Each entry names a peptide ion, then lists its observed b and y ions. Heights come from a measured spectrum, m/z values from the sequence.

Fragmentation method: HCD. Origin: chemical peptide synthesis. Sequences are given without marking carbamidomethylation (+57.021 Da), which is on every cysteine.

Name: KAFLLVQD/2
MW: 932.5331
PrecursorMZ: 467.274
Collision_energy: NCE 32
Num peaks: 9
134.0448 38 y1
200.1394 5 b2
262.1034 32 y2
347.2078 12 b3
361.1718 6 y3
460.2918 39 b4
573.3759 100 b5
672.4443 43 b6
800.5029 3 b7

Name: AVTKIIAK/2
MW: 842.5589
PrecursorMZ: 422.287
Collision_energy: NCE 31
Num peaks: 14
147.1128 30 y1
171.1128 37 b2
218.1499 19 y2
272.1605 13 b3
331.2340 21 y3
337.2340 28 y6^2
386.7682 13 y7^2
400.2554 10 b4
444.3181 30 y4
513.3395 12 b5
572.4130 21 y5
626.4236 10 b6
673.4607 100 y6
772.5291 7 y7

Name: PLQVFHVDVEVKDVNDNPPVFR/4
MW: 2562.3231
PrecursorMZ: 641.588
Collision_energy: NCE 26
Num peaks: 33
175.1190 19 y1
211.1441 33 b2
308.1843 57 y5^2
339.2027 5 b3
361.7029 19 b6^2
365.2057 5 y6^2
411.2371 19 b7^2
438.2711 14 b4
468.7505 14 b8^2
518.3085 43 y4
582.8060 14 b10^2
612.3160 52 b16^3
615.3613 100 y5
650.3303 14 b17^3
650.8359 10 y11^2
660.3376 14 y17^3
709.3604 10 y18^3
729.4042 19 y6
742.3832 24 y19^3
753.9012 5 b13^2
785.0693 62 y20^3
803.4354 14 b14^2
814.4255 14 y14^2
822.7640 38 y21^3
844.4312 5 y7
860.4568 10 b15^2
871.9390 24 y15^2
917.9703 14 b16^2
921.4733 10 y16^2
936.4938 5 b8
958.4741 10 y8
974.9918 33 b17^2
1057.5425 5 y9

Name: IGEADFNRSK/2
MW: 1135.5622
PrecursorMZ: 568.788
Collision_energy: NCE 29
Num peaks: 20
147.1128 4 y1
171.1128 33 b2
234.1448 5 y2
300.1554 24 b3
326.1823 4 y5^2
371.1925 8 b4
383.6957 5 y6^2
390.2459 4 y3
419.2143 23 y7^2
483.7356 33 y8^2
486.2195 8 b5
504.2889 14 y4
512.2463 100 y9^2
651.3573 39 y5
766.3842 47 y6
837.4213 56 y7
903.4319 4 b8
966.4639 22 y8
990.4639 2 b9
1023.4854 69 y9

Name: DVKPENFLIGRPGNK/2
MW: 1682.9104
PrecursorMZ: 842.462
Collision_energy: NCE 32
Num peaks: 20
147.1128 2 y1
215.1026 3 b2
343.1976 3 b3
415.2299 9 y4
558.3196 3 y10^2
569.2930 1 b5
571.3311 2 y5
628.3525 20 y6
671.3673 41 y12^2
735.4148 29 y13^2
741.4366 14 y7
784.9490 10 y14^2
854.5207 13 y8
943.4883 1 b8
1001.5891 9 y9
1115.6320 11 y10
1244.6746 7 y11
1269.6949 4 b11
1341.7274 100 y12
1469.8223 2 y13

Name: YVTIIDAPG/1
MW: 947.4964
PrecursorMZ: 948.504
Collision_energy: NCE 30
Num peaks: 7
173.0921 37 y2
244.1292 9 y3
263.1390 48 b2
364.1867 100 b3
477.2708 27 b4
705.3818 13 b6
776.4189 8 b7

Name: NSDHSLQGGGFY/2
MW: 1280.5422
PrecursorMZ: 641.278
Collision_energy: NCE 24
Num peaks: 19
182.0812 47 y1
202.0822 1 b2
329.1496 31 y2
386.1711 9 y3
443.1925 4 y4
448.6965 3 b9^2
454.1681 2 b4
477.2072 31 b10^2
500.2140 21 y5
541.2001 3 b5
550.7414 39 b11^2
628.2725 12 y6
654.2842 16 b6
782.3428 53 b7
839.3642 15 b8
896.3857 23 b9
953.4072 100 b10
1080.4745 3 y10
1100.4756 61 b11

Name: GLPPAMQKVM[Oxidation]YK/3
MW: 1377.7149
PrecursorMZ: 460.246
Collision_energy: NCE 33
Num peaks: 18
147.1128 39 y1
171.1128 21 b2
268.1656 3 b3
278.6436 2 y4^2
310.1761 18 y2
342.6911 8 y5^2
365.2183 2 b4
436.2554 3 b5
457.2115 16 y3
472.2406 10 y7^2
507.7592 15 y8^2
556.2800 100 y4
604.8120 55 y10^2
684.3749 14 y5
812.4335 9 y6
943.4740 13 y7
1014.5111 12 y8
1111.5638 8 y9

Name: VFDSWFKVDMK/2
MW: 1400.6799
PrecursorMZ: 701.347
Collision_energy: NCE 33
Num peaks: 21
147.1128 54 y1
247.1441 37 b2
278.1533 100 y2
362.1711 18 b3
393.1802 22 y3
449.2031 10 b4
477.2493 4 y7^2
492.2487 22 y4
520.7653 14 y8^2
578.2788 16 y9^2
620.3436 29 y5
635.2824 10 b5
651.8130 41 y10^2
767.4120 51 y6
782.3508 4 b6
910.4457 6 b7
953.4913 31 y7
1040.5233 30 y8
1124.5411 37 b9
1155.5503 68 y9
1302.6188 10 y10

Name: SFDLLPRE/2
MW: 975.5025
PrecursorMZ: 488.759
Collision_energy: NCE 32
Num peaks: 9
235.1077 21 b2
304.1616 2 y2
350.1347 30 b3
401.2143 43 y3
463.2187 4 b4
514.2984 32 y4
627.3824 43 y5
742.4094 100 y6
889.4778 1 y7